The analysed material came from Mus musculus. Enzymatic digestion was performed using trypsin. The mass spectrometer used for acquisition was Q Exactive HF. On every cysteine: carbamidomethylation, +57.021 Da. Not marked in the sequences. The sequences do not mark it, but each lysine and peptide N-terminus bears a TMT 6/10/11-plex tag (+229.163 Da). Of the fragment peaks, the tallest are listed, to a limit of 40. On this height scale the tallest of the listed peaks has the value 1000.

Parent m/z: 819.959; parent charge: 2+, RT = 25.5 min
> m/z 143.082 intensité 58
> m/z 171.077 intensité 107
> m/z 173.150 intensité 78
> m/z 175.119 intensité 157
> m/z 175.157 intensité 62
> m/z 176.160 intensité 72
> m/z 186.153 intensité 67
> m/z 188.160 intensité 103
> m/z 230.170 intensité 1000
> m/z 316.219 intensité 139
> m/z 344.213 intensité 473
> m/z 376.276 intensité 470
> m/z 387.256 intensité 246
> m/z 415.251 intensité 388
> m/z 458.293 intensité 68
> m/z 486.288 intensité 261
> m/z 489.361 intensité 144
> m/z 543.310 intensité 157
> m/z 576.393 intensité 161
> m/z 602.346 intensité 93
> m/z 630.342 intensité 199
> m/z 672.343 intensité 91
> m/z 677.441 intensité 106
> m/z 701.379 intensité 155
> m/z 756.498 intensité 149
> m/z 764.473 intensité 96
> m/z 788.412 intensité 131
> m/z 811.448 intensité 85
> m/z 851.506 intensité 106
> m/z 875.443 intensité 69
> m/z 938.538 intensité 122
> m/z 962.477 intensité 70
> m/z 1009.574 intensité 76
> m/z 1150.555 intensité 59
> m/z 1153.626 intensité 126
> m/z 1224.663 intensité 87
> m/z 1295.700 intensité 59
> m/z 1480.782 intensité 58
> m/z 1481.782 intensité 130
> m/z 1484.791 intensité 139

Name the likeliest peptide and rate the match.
{"NAAGSASSSTSLK": "99%"}

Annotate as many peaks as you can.
143.082 is internal AA, 230.170 is intact tag, 316.219 is a1, 344.213 is b1, 376.276 is y1, 387.256 is a2, 415.251 is b2, 458.293 is a3, 486.288 is b3, 489.361 is y2, 543.310 is b4, 576.393 is y3, 602.346 is a5, 630.342 is b5, 677.441 is y4, 701.379 is b6, 764.473 is y5, 788.412 is b7, 811.448 is prec-NH3^2+, 851.506 is y6, 875.443 is b8, 938.538 is y7, 962.477 is b9, 1009.574 is y8, 1150.555 is b11, 1153.626 is y10, 1224.663 is y11, 1295.700 is y12

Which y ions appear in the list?
y1, y2, y3, y4, y5, y6, y7, y8, y10, y11 and y12.

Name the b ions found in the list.
b1, b2, b3, b4, b5, b6, b7, b8, b9 and b11.

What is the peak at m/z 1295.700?
m/z 1295.700 is identified as y12, representing the last 12 residues (AAGSASSSTSLK), charge 1+.